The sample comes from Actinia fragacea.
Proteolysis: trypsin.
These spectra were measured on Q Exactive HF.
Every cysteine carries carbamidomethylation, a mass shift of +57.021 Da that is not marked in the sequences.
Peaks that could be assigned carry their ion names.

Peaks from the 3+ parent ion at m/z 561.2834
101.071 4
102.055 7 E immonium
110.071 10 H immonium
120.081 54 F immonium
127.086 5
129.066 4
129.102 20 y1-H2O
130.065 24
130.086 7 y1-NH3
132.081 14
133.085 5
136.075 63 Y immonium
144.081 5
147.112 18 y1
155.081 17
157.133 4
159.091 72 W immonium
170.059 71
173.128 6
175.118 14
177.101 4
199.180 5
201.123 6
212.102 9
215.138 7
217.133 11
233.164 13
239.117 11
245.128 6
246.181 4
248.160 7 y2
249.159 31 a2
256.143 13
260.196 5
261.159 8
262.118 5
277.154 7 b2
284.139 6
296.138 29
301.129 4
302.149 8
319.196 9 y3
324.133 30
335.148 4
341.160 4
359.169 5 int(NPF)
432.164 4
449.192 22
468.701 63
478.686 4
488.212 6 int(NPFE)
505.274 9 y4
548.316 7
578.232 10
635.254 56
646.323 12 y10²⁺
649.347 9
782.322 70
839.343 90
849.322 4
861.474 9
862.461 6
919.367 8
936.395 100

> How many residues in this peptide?
Peptide length = 13 residues.

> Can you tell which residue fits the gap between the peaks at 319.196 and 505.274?
They sit 186.078 apart, and that matches tryptophan (W) (residue mass 186.079).

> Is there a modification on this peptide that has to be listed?
No, none to report.

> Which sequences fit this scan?
LYNPFEHYIWATK [99%]

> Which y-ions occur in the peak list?
y1, y2, y3, y4 and y10.

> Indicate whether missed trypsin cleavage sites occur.
No.

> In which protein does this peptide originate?
Oxysterol-binding protein-related protein 8-like (LOC116299192, A0A6P8IDQ2, Actinia tenebrosa), residues 208 to 220.